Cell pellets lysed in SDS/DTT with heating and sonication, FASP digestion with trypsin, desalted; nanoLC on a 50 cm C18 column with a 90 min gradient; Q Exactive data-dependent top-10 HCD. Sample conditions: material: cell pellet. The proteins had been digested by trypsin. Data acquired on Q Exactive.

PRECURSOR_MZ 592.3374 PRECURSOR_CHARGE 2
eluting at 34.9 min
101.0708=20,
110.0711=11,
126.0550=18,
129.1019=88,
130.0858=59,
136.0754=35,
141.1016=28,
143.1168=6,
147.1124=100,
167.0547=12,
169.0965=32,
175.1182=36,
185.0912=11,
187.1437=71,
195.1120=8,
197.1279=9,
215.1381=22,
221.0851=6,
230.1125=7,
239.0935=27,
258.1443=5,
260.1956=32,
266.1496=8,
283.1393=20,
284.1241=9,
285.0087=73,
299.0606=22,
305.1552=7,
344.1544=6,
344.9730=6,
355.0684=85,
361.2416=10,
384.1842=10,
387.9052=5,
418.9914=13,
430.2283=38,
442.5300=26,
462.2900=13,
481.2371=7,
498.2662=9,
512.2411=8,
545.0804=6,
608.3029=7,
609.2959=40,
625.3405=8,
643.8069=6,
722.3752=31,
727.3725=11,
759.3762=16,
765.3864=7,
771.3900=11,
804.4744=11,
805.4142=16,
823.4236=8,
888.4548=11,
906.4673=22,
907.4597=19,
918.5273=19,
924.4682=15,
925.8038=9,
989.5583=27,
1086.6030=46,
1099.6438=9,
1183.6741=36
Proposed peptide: PPANTQLTTIK 99%
Chemical formula: C52H90N14O17
Precursor error: -0.5 ppm
Share of listed intensity explained: 46%
Cleavages seen: 10 of 10
Protein: PDZ domain-containing protein (HMPREF9195_00245, A0AA87TH29)
Termini: one end was not made by the enzyme
Order taken from the database: none
Fragment ions:
101.0708=20 "imm Q",
110.0711=11 "?",
126.0550=18 "?",
129.1019=88 "y1-18",
130.0858=59 "y1-17",
136.0754=35 "?",
141.1016=28 "?",
143.1168=6 "?",
147.1124=100 "y1",
167.0547=12 "?",
169.0965=32 "?",
175.1182=36 "?",
185.0912=11 "?",
187.1437=71 "?",
195.1120=8 "b2",
197.1279=9 "?",
215.1381=22 "?",
221.0851=6 "?",
230.1125=7 "?",
239.0935=27 "?",
258.1443=5 "?",
260.1956=32 "y2",
266.1496=8 "b3",
283.1393=20 "int PAN",
284.1241=9 "?",
285.0087=73 "?",
299.0606=22 "?",
305.1552=7 "?",
344.1544=6 "int NTQ",
344.9730=6 "?",
355.0684=85 "?",
361.2416=10 "y3",
384.1842=10 "int PANT",
387.9052=5 "?",
418.9914=13 "?",
430.2283=38 "?",
442.5300=26 "?",
462.2900=13 "y4",
481.2371=7 "b5",
498.2662=9 "?",
512.2411=8 "int PANTQ",
545.0804=6 "?",
608.3029=7 "?",
609.2959=40 "b6",
625.3405=8 "?",
643.8069=6 "?",
722.3752=31 "b7",
727.3725=11 "?",
759.3762=16 "?",
765.3864=7 "?",
771.3900=11 "?",
804.4744=11 "y7",
805.4142=16 "b8-18",
823.4236=8 "b8",
888.4548=11 "?",
906.4673=22 "b9-18",
907.4597=19 "b9-17",
918.5273=19 "y8",
924.4682=15 "b9",
925.8038=9 "?",
989.5583=27 "y9",
1086.6030=46 "y10",
1099.6438=9 "?",
1183.6741=36 "?"